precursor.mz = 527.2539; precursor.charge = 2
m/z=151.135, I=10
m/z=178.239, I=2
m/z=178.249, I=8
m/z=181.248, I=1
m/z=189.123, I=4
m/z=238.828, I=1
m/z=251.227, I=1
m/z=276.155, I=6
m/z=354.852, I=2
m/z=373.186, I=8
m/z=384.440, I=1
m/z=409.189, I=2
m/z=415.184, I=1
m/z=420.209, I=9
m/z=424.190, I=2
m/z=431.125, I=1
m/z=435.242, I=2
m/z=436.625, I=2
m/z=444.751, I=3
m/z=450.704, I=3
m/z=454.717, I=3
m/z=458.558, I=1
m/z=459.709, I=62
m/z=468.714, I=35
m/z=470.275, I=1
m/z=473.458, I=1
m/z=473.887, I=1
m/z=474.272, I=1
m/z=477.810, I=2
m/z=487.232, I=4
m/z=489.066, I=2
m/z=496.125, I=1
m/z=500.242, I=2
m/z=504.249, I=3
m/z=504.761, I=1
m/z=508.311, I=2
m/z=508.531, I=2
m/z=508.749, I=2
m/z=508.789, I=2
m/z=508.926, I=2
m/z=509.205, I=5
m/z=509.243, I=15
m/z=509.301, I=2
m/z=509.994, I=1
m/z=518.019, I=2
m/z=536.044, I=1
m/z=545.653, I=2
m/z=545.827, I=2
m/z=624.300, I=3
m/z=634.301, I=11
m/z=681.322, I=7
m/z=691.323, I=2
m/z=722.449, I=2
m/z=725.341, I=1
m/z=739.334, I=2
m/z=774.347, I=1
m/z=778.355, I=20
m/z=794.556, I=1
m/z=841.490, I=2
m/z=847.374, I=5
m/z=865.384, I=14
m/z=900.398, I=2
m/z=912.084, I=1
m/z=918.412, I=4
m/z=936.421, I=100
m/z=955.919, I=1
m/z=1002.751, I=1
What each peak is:
  189.12 y2
  276.16 y3
  420.21 y5
  624.30 y7
  681.32 y8
  373.19 b4
  487.23 b6
  634.30 b7
  691.32 b8
  778.36 b9
  865.38 b10
  936.42 b11
  847.37 b10-H2O
  918.41 b11-H2O
  409.19 FGGF internal
Hits:
  APGFGGFGSSAV | 99%
Modifications: none; Molecular formula: C48H68N12O15; Calculated monoisotopic mass: 1052.4927 Da; Precursor error: +0.5 ppm; Matched intensity: 48%; Cleavages seen: 8 of 11; Taxon: Homo sapiens

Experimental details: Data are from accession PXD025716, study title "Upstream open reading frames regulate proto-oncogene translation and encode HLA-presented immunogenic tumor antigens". Sample origin: Homo sapiens. Conditions of this sample: material: CD34-enriched hematopoietic progenitor cells from mobilized blood; clinical group: benign (no hematological malignancy); extract: HLA class I peptides (W6/32 immunoaffinity); method: nano-LC-MS/MS, Orbitrap Fusion Lumos, CID, positive. The workflow contained no protease digestion step. How were the ions fragmented? By CID.